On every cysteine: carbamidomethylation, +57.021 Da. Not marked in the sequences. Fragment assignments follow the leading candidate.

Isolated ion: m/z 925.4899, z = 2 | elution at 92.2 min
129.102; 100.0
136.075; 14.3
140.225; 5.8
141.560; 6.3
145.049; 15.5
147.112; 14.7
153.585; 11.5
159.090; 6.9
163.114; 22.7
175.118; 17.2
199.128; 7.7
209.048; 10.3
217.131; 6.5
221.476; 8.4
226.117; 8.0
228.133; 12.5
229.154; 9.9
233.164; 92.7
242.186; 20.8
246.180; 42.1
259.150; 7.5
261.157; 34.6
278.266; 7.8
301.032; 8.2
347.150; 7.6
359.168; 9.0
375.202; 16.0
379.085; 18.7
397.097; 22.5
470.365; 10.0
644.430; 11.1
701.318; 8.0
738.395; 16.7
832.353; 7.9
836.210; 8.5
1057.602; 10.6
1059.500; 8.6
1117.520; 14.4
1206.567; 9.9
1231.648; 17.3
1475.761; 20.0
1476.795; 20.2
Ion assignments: 229.15 [y2-17], 233.16 [a2], 246.18 [y2], 261.16 [b2], 359.17 [int NPF], 375.20 [b3], 644.43 [y6], 738.40 [y13^2], 1057.60 [y9], 1059.50 [b9-18], 1206.57 [b10], 1231.65 [y11], 1475.76 [y13]
Assignment: FINPFSSHFEIATLKV [strong]
Theoretical neutral mass: 1848.9774 Da; Residues whose order the peaks leave open: F1-I2, P4-F5, H8-E10, I11-L14, K15-V16

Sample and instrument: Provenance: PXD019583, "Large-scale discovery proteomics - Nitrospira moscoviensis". The sample originates from Nitrospira moscoviensis. Sample conditions: run type: fraction series; strain: M-1; genome: NZ_CP011801.1; material: cells; medium: NOB mineral salts medium with nitrite; setting: membrane bioreactor, steady state; extract: soluble protein fraction, high pH reversed-phase fractionated; fraction: high pH fraction 8. Proteolytic enzyme: trypsin. Mass spectrometer used: Q Exactive.